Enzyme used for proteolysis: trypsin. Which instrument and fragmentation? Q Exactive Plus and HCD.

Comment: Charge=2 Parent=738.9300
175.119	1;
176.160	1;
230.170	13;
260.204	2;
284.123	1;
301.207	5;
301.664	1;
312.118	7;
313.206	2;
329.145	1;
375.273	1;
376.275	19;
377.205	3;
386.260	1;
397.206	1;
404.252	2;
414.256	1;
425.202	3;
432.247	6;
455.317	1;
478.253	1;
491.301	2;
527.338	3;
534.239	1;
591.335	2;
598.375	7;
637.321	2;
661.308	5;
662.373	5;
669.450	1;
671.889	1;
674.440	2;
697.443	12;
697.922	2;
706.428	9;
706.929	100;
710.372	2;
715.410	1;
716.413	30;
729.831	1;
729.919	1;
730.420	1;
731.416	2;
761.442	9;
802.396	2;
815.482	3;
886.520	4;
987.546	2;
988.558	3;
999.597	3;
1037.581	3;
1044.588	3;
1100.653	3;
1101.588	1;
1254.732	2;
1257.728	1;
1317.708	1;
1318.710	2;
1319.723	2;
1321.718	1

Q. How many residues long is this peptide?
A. Residue count: 9.

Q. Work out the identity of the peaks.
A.
| m/z | ion |
|---|---|
| 376.275 | y1 |
| 491.301 | y2 |
| 716.413 | y4 |
| 815.482 | y5 |
| 886.520 | y6 |
| 999.597 | y7 |
| 1100.653 | y8 |
| 377.205 | b1 |
| 478.253 | b2 |
| 591.335 | b3 |
| 662.373 | b4 |
| 761.442 | b5 |
| 1101.588 | b8 |
| 414.256 | b2-CH4SO |
| 527.338 | b3-CH4SO |
| 598.375 | b4-CH4SO |
| 697.443 | b5-CH4SO |
| 1037.581 | b8-CH4SO |
| 706.929 | p-CH4SO 2+ |
| 729.919 | p-H2O 2+ |
| 730.420 | p-NH3 2+ |
| 230.170 | tag ion |

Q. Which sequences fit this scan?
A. (tmt)-M(ox)TLAVPQDK(tmt) (near certain)

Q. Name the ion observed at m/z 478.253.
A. m/z 478.253 represents b2, namely the first 2 residues (MT), charge 1+.

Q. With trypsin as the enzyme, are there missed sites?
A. Zero.